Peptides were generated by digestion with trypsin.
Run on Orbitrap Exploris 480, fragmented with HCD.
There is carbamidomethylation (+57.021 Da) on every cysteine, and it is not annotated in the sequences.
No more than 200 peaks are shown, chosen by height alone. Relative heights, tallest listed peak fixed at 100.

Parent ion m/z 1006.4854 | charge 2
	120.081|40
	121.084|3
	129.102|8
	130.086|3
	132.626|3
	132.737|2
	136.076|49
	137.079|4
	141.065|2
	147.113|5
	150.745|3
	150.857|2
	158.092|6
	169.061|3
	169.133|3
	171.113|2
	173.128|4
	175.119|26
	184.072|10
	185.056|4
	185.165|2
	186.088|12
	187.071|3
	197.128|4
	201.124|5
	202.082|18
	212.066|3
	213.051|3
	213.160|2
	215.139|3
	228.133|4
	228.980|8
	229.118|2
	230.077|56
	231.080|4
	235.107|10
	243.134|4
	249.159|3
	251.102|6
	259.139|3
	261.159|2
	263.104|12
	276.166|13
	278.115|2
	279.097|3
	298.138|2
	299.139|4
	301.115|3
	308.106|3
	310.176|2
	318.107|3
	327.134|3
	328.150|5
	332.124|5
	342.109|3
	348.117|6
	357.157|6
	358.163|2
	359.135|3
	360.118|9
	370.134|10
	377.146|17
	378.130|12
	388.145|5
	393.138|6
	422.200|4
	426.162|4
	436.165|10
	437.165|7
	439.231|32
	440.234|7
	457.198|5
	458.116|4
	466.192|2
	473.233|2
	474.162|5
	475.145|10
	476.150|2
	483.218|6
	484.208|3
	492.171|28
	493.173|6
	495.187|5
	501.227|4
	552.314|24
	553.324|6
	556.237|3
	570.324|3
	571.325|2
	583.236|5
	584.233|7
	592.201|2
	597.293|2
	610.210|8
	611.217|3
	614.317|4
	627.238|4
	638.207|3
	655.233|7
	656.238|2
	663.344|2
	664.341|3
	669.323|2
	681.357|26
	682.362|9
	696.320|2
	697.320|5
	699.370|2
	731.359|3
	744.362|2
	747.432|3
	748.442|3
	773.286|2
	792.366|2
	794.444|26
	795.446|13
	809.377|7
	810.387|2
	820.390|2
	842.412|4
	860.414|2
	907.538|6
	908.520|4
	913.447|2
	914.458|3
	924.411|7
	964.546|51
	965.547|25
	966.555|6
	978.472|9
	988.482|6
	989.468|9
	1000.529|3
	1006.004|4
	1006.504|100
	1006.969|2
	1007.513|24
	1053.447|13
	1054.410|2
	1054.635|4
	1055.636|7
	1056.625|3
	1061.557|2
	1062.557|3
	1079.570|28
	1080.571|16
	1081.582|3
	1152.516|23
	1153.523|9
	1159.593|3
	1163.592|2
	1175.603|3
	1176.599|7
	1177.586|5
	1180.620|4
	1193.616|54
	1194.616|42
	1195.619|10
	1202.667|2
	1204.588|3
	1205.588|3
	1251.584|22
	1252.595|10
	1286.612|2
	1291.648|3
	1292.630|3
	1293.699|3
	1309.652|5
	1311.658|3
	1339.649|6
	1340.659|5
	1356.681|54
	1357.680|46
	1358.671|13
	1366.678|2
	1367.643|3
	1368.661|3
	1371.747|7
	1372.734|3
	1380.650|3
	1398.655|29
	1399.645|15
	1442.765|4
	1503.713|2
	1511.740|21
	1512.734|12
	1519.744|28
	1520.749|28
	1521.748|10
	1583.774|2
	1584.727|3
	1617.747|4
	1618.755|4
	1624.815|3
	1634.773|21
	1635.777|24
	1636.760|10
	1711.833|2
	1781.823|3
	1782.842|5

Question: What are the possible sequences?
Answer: {"NADSILFVVEDQEEFTR": 0.99}

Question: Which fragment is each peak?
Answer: 120.081 imm. F | 121.084 imm. F isotope | 158.092 a2 | 169.061 b2-NH3 | 175.119 y1 | 186.088 b2 | 259.139 y2-NH3 | 276.166 y2 | 301.115 b3 | 370.134 b4-H2O | 388.145 b4 | 473.233 a5 | 483.218 b5-H2O | 484.208 b5-NH3 | 501.227 b5 | 597.293 b6-NH3 | 614.317 b6 | 744.362 b7-NH3 | 809.377 y6 | 810.387 y6 isotope | 924.411 y7 | 1053.447 y8 | 1152.516 y9 | 1153.523 y9 isotope | 1251.584 y10 | 1252.595 y10 isotope | 1380.650 y11-H2O | 1398.655 y11 | 1511.740 y12 | 1512.734 y12 isotope | 1624.815 y13 | 1711.833 y14

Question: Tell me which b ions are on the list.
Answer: b2, b3, b4, b5 and b6.